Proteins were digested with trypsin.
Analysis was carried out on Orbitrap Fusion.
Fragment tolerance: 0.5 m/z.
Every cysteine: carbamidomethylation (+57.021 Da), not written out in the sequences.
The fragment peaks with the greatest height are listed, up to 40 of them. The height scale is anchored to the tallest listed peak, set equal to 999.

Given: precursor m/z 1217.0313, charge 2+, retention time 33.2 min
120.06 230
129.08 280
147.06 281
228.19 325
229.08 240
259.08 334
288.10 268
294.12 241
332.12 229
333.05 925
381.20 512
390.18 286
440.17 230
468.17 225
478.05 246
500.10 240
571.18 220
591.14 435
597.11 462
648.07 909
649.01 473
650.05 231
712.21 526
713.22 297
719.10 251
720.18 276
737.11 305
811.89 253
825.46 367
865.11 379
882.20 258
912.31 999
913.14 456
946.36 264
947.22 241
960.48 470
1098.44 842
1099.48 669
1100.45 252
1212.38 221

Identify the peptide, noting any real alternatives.
EFGCDGAQVEEIWSLDSESFK
Certainty: high

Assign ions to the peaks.
120.06: imm(F) | 129.08: y(1)-H2O | 147.06: y(1) | 259.08: b(2)-H2O | 294.12: y(2) | 381.20: y(3) | 591.14: b(5)-H2O | 597.11: y(5) | 648.07: b(6)-H2O | 649.01: b(6)-H2O 13C | 712.21: y(6) | 713.22: y(6) 13C | 719.10: b(7)-H2O | 720.18: b(7)-NH3 | 737.11: b(7) | 825.46: y(7) | 865.11: b(8) | 912.31: y(8) | 913.14: y(8) 13C | 946.36: b(9)-H2O | 1098.44: y(9) | 1099.48: y(9) 13C

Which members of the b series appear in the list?
b7 and b8.

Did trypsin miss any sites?
Zero missed sites.

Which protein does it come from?
Ubiquitin carboxyl-terminal hydrolase (Uch-L5, Q9XZ61, Drosophila melanogaster), residues 24 to 44.